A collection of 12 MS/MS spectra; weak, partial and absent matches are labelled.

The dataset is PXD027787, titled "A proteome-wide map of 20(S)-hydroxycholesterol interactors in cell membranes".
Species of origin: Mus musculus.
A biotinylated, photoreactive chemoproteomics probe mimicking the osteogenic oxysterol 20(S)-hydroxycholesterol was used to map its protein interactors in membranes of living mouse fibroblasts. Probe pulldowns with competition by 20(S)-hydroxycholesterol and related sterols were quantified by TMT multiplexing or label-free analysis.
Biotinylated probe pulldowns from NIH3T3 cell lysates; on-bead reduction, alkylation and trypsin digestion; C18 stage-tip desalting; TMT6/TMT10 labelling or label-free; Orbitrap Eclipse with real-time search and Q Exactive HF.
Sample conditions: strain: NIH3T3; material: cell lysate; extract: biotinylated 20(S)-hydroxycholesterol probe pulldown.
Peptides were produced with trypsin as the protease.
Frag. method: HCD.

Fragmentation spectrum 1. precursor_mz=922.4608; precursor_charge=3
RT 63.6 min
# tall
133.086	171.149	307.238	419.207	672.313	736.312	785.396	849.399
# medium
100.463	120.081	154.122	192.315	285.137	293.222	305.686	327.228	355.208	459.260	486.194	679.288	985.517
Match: DNGQAPFTIIPVFSDLSILGMEPM(ox)R isolated at M+1 - 60%
Ion assignments: y6 736.31, y6-CH4SO 672.31, y7-CH4SO 785.40, y7 849.40, y3 419.21, y3-CH4SO 355.21, int. PFTI 459.26, b5 486.19, y5 679.29, y9-CH4SO 985.52, immonium F 120.08

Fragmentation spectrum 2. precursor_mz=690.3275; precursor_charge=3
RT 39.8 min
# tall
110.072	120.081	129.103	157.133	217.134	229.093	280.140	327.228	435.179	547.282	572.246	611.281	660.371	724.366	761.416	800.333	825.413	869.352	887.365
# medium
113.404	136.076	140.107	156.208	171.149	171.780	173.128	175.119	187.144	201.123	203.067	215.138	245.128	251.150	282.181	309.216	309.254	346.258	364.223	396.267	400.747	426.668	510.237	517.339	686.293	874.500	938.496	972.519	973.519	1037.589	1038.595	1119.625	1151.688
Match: (carb)-VHYENNSPFLTITSM(ox)TR - 90%
Chemical formula: C89H137N25O30S; Precursor error: -3.7 ppm; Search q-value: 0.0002
Ion assignments: y5 611.28, y7-CH4SO 761.42, y5-CH4SO 547.28, y7 825.41, b7 887.37, y6 724.37, immonium F 120.08, b7-H2O 869.35, immonium H 110.07, b4 572.25, int. PF-CO 217.13, b6 800.33, b2 280.14, int. NN 229.09, y6-CH4SO 660.37, b7-H2O++ 435.18, int. PF 245.13, y1 175.12, int. LT-CO 187.14, y8 938.50, immonium Y 136.08, int. LT 215.14, y8-CH4SO 874.50, y4 510.24, b5 686.29

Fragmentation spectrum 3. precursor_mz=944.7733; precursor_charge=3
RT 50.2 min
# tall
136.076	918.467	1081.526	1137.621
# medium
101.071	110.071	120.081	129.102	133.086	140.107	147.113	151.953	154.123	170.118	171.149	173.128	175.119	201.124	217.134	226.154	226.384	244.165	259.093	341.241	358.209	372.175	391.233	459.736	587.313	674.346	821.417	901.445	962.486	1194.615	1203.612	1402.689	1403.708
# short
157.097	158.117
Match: SLSTFMNAM(ox)TASDYTIYPFSTQNPK isolated at M+1 - 45%; or SLSTFM(ox)NAMTASDYTIYPFSTQNPK isolated at M+1 - 45%
Localization is not certain.
Ion assignments under the best match: y8 918.47, immonium Y 136.08, y9 1081.53, y1-H2O 129.10, immonium F 120.08, y6 674.35, a2 173.13, y7 821.42, y2 244.17, b2 201.12, y8-NH3 901.45, y3 358.21, y8++ 459.74, y10 1194.62, y2-H2O 226.15, immonium Q 101.07, y5 587.31, y1 147.11

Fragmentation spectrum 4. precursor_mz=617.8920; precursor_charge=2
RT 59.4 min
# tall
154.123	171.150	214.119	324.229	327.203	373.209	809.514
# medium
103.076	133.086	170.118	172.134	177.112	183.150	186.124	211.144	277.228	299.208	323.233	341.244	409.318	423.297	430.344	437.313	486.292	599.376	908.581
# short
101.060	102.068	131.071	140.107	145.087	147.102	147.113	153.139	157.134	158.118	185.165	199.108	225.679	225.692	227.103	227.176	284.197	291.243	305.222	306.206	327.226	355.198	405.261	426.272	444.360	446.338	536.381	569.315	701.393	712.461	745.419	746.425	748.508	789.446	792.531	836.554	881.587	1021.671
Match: (carb)-GLLVPILLPEK - 85%
Chemical formula: C59H103N13O15; Precursor error: -0.2 ppm; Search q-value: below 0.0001
Ion assignments: b2 214.12, b3 327.20, y3 373.21, y7 809.51, int. PIL 324.23, a3 299.21, int. PI 211.14, int. PILL 437.31, y4 486.29, a2 186.12, y8 908.58, int. PI-CO 183.15, y5 599.38, int. LLVP 423.30, y7++ 405.26, int. PE 227.10, y1 147.11, b4 426.27, y3-H2O 355.20, int. LL 227.18, y6 712.46, int. PE-CO 199.11, y9 1021.67

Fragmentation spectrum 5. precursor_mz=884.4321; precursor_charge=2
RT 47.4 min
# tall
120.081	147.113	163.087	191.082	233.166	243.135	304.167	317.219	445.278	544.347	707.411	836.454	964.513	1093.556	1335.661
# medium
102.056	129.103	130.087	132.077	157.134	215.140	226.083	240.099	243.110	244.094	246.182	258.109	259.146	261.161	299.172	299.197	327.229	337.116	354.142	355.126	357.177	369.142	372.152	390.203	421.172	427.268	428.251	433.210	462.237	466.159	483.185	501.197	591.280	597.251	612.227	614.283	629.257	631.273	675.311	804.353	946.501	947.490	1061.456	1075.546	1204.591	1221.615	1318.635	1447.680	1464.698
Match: (carb)-FLENQEQEYVQAVK - 85%
Chemical formula: C78H118N20O27; Precursor error: +1.2 ppm; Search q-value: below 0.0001
Ion assignments: b1 191.08, y4 445.28, a1 163.09, b2 304.17, y9 1093.56, immonium F 120.08, y8 964.51, y1 147.11, y6 707.41, y5 544.35, y3 317.22, y7 836.45, y11 1335.66, int. LE 243.14, y2 246.18, y10 1221.62, y1-NH3 130.09, int. NQ 243.11, y4-H2O 427.27, int. EN-H2O 226.08, y4-NH3 428.25, int. ENQ 372.15, y8-NH3 947.49, y12 1464.70, y10-NH3 1204.59, y1-H2O 129.10, int. QE 258.11, int. LE-CO 215.14, b3 433.21, y9-H2O 1075.55, int. LEN 357.18, int. VQA 299.17, y11-NH3 1318.64, y12-NH3 1447.68, int. ENQ-H2O 354.14, int. YVQA 462.24, int. EN 244.09, b5 675.31, b6 804.35, int. QEY 421.17, b8 1061.46, immonium E 102.06, int. ENQE 501.20, y8-H2O 946.50, int. QE-H2O 240.10

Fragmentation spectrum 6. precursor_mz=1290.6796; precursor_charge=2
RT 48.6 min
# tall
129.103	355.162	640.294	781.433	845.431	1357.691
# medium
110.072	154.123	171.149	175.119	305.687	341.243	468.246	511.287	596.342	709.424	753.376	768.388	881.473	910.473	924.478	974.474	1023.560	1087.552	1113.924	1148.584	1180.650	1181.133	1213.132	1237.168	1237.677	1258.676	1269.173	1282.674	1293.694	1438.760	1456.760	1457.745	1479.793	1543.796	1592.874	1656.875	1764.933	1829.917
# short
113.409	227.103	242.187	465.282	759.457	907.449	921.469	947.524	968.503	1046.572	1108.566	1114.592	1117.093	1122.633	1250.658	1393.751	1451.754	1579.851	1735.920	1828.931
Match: (carb)-LKPEQLGDISVGNVLEPGAGAVM(ox)AR - 25%
Ion assignments: y9 845.43, y9-CH4SO 781.43, y14 1357.69, int. PEQ 355.16, a1 129.10, int. PEQLGD 640.29, y16 1543.80, y11 1087.55, y16-CH4SO 1479.79, y17 1656.88, y14-CH4SO 1293.69, y10 974.47, int. PEQL 468.25, p-CH4SO++ 1258.68, y17-CH4SO 1592.87, y10-CH4SO 910.47, y19-CH4SO 1764.93, b8 924.48, y15 1456.76, y15-H2O 1438.76, b4 511.29, y11-CH4SO 1023.56, y1 175.12, y23++ 1148.58, b16 1735.92, y19 1828.93, y12-CH4SO 1122.63, b8-NH3 907.45

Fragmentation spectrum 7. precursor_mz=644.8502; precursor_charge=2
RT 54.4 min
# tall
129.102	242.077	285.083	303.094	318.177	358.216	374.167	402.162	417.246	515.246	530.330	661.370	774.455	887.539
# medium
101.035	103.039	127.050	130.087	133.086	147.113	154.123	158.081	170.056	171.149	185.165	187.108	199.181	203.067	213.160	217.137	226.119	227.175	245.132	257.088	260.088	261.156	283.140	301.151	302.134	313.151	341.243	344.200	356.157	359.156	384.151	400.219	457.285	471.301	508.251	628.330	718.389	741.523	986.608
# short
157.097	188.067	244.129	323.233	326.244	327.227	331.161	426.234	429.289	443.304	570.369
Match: (carb)-GSDVIIMLVGNK - 90%
Chemical formula: C55H97N15O18S; Precursor error: +0.1 ppm; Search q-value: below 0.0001
Ion assignments: b3 303.09, b4 402.16, b3-H2O 285.08, y7 774.46, y8 887.54, y3 318.18, y6 661.37, y4 417.25, b5 515.25, a4 374.17, int. IIM 358.22, y5 530.33, y1-H2O 129.10, b1 101.04, int. IM 245.13, b6 628.33, y2 261.16, int. II 227.18, y1 147.11, int. VIIM 457.29, b2-H2O 170.06, int. IIML 471.30, y9 986.61, int. IM-CO 217.14, int. VI 213.16, y4-NH3 400.22, int. II-CO 199.18, y1-NH3 130.09, b4-H2O 384.15, int. VI-CO 185.17, int. SD 203.07, int. MLV 344.20, int. SDV 302.13, y3-NH3 301.15, y2-NH3 244.13, b2 188.07, int. VII 326.24, int. VG 157.10

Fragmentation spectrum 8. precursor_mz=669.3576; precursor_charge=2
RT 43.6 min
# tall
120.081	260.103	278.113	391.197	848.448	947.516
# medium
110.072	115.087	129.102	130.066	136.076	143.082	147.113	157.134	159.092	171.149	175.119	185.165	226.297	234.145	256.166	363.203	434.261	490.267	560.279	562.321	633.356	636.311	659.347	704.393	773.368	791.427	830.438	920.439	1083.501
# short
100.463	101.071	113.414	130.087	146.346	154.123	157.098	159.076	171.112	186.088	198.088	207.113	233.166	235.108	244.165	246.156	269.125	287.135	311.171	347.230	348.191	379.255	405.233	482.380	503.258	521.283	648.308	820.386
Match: (carb)-SFLVGSAAQSLSK - 90%
Chemical formula: C58H96N16O20; Precursor error: +1.5 ppm; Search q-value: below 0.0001
Ion assignments: y9 848.45, b2-H2O 260.10, immonium F 120.08, b2 278.11, b3 391.20, y10 947.52, y1-H2O 129.10, a3 363.20, y4 434.26, y8 791.43, y2 234.15, b4 490.27, y6 633.36, y1 147.11, int. AA 143.08, y7 704.39, int. AA-CO 115.09, y9-H2O 830.44, y5 562.32, int. AQS-H2O 269.13, y1-NH3 130.09, immonium Q 101.07, int. AQS 287.14, int. VG 157.10, y3 347.23, int. SA 159.08

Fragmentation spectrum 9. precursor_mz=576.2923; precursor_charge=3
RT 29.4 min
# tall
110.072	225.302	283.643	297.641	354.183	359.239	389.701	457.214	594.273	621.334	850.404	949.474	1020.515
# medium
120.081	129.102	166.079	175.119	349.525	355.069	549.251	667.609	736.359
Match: (carb)-RGEAHLAVNDFDLAR - 85%
Chemical formula: C73H115N25O24; Precursor error: +0.2 ppm; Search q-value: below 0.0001
Ion assignments: b5++ 297.64, b5 594.27, y7 850.40, immonium H 110.07, y9 1020.52, b4 457.21, b7++ 389.70, y8 949.47, y3 359.24, b6++ 354.18, y5 621.33, y6 736.36, immonium F 120.08, y1 175.12

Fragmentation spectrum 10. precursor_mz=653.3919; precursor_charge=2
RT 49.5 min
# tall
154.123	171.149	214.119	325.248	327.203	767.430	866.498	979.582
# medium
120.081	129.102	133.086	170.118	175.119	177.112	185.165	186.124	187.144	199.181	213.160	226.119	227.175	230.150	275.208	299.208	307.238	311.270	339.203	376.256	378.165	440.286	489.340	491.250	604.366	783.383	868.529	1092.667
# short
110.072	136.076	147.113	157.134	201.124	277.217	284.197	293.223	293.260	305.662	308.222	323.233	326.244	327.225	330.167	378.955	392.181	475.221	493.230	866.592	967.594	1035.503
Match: (carb)-GIILVYDITKK - 85%
Chemical formula: C61H104N14O17; Precursor error: -0.9 ppm; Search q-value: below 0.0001
Ion assignments: b2 214.12, b3 327.20, y7 866.50, y8 979.58, y6 767.43, y3 376.26, y1-H2O 129.10, y9 1092.67, a2 186.12, int. II-CO 199.18, b4 440.29, a3 299.21, int. TK 230.15, y4 489.34, int. II 227.18, y2 275.21, int. VYD 378.17, y5 604.37, int. LV-CO 185.17, int. LVYD 491.25, int. LV 213.16, int. YDIT 493.23, y1 147.11, immonium Y 136.08, int. YDI 392.18, int. ILV 326.24, int. DIT 330.17

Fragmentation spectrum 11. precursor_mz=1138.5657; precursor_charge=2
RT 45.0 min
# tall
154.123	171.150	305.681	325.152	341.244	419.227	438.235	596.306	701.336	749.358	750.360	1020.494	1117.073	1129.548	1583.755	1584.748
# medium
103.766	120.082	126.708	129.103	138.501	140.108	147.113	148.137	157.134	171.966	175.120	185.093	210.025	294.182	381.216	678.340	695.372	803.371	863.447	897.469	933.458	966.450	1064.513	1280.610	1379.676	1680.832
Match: not identified

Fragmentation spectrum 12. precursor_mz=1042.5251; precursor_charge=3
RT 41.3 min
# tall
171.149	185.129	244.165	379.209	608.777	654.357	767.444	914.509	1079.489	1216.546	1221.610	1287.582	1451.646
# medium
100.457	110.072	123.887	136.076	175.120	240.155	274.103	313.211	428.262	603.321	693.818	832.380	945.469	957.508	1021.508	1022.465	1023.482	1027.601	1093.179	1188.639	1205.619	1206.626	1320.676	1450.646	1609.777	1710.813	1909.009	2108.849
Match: RPYFLQSELAAGQLVYAHGGGGTQQDGFR isolated at M+2 - 90%
Chemical formula: C139H207N41O42; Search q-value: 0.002
Ion assignments: y11 1079.49, y3 379.21, y12 1216.55, y12++ 608.78, y14 M+1 1451.65, y13 1287.58, y14 1450.65, immonium Y 136.08, b10 M+1 1206.63, immonium H 110.07, b8 1021.51, b10 1205.62, b10++ 603.32, y10 1022.47, y1 175.12